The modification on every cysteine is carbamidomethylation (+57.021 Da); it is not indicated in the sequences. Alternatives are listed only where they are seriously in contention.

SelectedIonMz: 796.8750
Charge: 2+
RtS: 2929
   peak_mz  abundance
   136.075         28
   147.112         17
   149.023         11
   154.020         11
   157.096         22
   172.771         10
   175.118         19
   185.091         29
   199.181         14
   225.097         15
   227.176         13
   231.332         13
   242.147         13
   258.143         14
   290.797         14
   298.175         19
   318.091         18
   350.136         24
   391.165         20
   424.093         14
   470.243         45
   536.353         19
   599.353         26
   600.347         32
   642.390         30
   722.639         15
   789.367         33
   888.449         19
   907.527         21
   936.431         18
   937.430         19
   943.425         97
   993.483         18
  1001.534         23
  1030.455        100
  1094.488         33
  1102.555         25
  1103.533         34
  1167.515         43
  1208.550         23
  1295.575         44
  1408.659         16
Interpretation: SPISNGTFGFDGHTR
Probability correct: 99%
Modifications: none; Chemical formula: C69H101N21O23; Theoretical neutral mass: 1591.7379 Da; Intensity explained: 30%; Order not fixed by the main ion series: S1-P2, G6-T7, G9-D11, G12-T14
Fragment assignments: 157.096 (a2); 175.118 (y1); 185.091 (b2); 298.175 (b3); 470.243 (y4); 789.367 (y7); 936.431 (y8); 937.430 (y8 iso1); 1094.488 (y10); 1208.550 (y11); 1295.575 (y12); 1408.659 (y13)

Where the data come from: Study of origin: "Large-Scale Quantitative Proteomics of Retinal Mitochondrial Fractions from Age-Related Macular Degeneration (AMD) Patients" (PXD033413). Sample organism: Homo sapiens. Experimental condition: material: retinal pigment epithelium, organelle-enriched fraction; clinical group: no AMD (Minnesota Grading System stage 1). The sample was digested using trypsin. Analysis was carried out on Orbitrap Fusion Lumos.